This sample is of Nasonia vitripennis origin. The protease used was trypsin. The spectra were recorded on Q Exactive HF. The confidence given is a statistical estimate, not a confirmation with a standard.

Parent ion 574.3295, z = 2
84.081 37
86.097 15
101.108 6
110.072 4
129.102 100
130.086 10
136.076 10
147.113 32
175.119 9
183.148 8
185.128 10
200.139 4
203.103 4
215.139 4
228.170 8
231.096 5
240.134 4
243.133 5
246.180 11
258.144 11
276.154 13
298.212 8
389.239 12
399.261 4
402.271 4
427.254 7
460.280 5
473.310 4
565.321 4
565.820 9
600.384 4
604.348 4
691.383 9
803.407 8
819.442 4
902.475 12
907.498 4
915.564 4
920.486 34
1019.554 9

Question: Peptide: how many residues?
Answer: Number of residues: 11.

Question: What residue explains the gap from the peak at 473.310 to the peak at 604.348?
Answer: A difference of 131.038 is observed; it matches methionine (M), residue mass 131.040.

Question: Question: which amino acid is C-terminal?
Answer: Lysine, i.e. K.

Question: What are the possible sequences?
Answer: KVTQSMAGVVK (confident, 99%)

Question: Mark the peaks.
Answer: 84.081 -> K-NH3 immonium, 101.108 -> a(1), 129.102 -> y(1)-H2O, 130.086 -> y(1)-NH3, 147.113 -> y(1), 228.170 -> b(2), 246.180 -> y(2), 402.271 -> y(4), 473.310 -> y(5), 565.321 -> parent-H2O++, 565.820 -> parent-NH3++, 604.348 -> y(6), 691.383 -> y(7), 803.407 -> b(8), 819.442 -> y(8), 902.475 -> b(9), 920.486 -> y(9), 1019.554 -> y(10)

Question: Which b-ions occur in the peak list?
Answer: b2, b8 and b9.